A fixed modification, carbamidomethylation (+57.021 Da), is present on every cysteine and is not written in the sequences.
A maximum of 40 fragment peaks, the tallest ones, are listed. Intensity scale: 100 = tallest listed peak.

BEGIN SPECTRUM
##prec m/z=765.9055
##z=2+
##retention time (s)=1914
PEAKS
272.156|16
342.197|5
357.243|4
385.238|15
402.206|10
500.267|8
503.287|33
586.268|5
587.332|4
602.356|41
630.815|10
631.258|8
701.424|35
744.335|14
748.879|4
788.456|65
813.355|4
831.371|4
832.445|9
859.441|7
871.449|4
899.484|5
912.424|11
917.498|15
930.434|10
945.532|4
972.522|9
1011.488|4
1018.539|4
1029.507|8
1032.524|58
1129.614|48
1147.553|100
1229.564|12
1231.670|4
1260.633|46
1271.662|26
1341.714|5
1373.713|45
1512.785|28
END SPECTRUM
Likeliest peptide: TAQTPSISSAIADLR
ID confidence: tentative, 60%
Next best: something unlisted - tentative, 40%
Matched peaks:
* 402.206 = b4
* 832.445 = y8
* 945.532 = y9
* 1129.614 = y11
* 1341.714 = y13-NH3

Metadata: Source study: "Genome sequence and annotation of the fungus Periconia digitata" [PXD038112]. The biological source of the sample is Periconia digitata. Sample details: strain: Y3 (CNCM I-4278); material: mycelium. The digestion used trypsin. Instrument for these spectra: timsTOF Pro.